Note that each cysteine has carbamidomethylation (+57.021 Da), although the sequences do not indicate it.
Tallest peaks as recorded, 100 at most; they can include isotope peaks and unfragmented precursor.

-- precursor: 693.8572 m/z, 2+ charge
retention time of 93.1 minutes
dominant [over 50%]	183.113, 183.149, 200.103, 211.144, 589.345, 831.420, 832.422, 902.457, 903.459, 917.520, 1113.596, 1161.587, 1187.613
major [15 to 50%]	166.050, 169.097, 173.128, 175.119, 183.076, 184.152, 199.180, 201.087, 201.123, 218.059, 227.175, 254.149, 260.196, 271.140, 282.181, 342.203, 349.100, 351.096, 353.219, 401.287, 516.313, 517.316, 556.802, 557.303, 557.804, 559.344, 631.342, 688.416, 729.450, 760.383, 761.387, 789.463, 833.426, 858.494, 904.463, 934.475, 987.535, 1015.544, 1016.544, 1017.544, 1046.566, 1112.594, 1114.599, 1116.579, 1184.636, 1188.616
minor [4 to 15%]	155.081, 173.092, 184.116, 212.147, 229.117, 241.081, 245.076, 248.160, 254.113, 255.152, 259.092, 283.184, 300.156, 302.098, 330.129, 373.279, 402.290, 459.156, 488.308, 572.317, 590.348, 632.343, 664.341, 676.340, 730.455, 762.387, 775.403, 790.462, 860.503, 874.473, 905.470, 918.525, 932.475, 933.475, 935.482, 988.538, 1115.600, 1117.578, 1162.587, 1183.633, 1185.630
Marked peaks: 260.196 is y2, 373.279 is y3, 488.308 is y4, 559.344 is y5, 729.450 is y7, 858.494 is y8, 987.535 is y9, 1116.579 is y10, 1187.613 is y11, 200.103 is b2, 271.140 is b3, 183.076 is b2-NH3, 254.113 is b3-NH3, 730.455 is y7+i, 988.538 is y9+i, 1117.578 is y10+i, 1188.616 is y11+i
Proposed peptide: AQAEEEGIADILK 99%
Chemical formula: C59H99N15O23; Calculated mass: 1385.7038 Da; Precursor error: -2.9 ppm; Explained intensity: 18%; Cleavages seen: 9 of 12; From protein: 3-isopropylmalate dehydratase large subunit (leuC, Q5LX06); Position in protein: 386-398; Residues whose order the peaks leave open: A1-Q2, G7-I8, L12-K13
Another precursor seems to contribute: VTAPLAAEDDLLR (2+, m/z 692.38): 175.119 is y1, 201.123 is b2, 401.287 is y3, 516.313 is y4, 631.342 is y5, 760.383 is y6, 831.420 is y7, 902.457 is y8, 1015.544 is y9, 1112.594 is y10, 1183.633 is y11

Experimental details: Species listed for the study: Alteromonas macleodii and Ruegeria pomeroyi DSS-3. Sample details: strain: DSS-3; material: cells; medium: acetate. The protein sample was treated with trypsin for digestion. Measured on Orbitrap Fusion.